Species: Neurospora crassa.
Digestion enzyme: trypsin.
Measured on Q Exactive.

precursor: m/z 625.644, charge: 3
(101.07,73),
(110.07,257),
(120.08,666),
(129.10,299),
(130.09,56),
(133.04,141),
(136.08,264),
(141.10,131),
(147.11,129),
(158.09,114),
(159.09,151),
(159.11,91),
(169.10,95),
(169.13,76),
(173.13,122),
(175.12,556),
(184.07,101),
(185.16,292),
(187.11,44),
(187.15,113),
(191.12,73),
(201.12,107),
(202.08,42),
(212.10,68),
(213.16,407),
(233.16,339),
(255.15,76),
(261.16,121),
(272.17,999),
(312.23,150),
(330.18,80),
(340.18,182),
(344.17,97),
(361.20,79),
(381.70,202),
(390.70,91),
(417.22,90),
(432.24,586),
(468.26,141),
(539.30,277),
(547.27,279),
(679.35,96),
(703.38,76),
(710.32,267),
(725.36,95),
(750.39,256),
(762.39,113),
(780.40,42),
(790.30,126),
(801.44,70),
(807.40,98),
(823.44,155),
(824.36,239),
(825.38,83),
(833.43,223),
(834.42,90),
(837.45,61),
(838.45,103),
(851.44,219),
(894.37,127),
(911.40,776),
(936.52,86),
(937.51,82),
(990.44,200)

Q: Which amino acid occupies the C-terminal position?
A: R = arginine.

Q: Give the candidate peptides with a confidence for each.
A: APVRDPNTLSNYDAWR
Estimated probability: 99%
Next best: none in contention

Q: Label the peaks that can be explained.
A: 136.08 is immonium Y | 141.10 is a2 | 158.09 is y1-NH3 | 159.09 is immonium W | 169.10 is b2 | 173.13 is LS-CO internal | 175.12 is y1 | 184.07 is SN-H2O internal | 201.12 is LS internal | 202.08 is SN internal | 212.10 is PN internal | 344.17 is y2-NH3 | 361.20 is y2 | 417.22 is b8-H2O^2 | 432.24 is y3 | 468.26 is PVRD internal | 539.30 is b5 | 547.27 is y4 | 679.35 is PVRDPN internal | 710.32 is y5 | 750.39 is b7 | 823.44 is a8 | 824.36 is y6 | 833.43 is b8-H2O | 834.42 is b8-NH3 | 851.44 is b8 | 894.37 is y7-NH3 | 911.40 is y7

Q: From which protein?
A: Leucine aminopeptidase 2 (ara-1, Q7S785), residues 55 to 70.

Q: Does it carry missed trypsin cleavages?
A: 1 in total, after R4.

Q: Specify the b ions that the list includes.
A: b2, b5, b7 and b8.

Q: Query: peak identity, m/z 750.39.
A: mz=750.39; ion=b7; description=the first 7 residues (APVRDPN), charge 1+